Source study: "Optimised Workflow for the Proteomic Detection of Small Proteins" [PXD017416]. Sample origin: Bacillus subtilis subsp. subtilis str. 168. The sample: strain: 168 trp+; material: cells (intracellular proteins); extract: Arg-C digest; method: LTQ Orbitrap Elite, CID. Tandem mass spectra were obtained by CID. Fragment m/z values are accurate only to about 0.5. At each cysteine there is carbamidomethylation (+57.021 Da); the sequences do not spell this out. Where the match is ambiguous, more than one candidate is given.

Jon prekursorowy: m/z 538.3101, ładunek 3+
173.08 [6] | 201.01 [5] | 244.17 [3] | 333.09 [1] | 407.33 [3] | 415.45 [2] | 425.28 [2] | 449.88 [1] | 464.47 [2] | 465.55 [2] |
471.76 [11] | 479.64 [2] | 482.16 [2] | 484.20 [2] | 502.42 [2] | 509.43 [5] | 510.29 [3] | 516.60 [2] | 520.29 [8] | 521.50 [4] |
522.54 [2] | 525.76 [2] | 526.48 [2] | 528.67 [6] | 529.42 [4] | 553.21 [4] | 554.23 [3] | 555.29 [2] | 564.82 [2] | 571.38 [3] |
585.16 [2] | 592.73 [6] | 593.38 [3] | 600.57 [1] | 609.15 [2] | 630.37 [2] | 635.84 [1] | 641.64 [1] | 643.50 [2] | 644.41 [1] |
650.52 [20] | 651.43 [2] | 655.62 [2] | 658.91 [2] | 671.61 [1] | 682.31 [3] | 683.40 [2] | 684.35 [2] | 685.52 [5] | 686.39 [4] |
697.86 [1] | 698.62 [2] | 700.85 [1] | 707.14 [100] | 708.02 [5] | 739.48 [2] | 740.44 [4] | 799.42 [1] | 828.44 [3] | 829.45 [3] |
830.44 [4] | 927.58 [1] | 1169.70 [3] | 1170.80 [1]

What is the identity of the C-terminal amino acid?
That is lysine (K).

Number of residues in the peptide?
Residue count: 14.

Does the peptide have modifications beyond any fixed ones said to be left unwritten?
No, none to report.

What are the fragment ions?
a2 (173.08); b2 (201.01); y2 (244.17); y12^3 (471.76); y9-17^2 (520.29); y5 (571.38); y11^2 (650.52); b12^2 (685.52); y12^2 (707.14); b7 (799.42)

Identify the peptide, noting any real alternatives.
SLLDEKLKDEVVPK
ID confidence: very high

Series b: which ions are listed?
b2, b7 and b12.

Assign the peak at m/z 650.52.
The peak at m/z 650.52 is assigned to y11^2, which represents the last 11 residues (DEKLKDEVVPK), charge 2+.

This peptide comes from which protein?
ATP-dependent protease ATPase subunit ClpY (clpY, P39778), residues 40 to 53.

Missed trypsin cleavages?
2 found, after K6 and K8.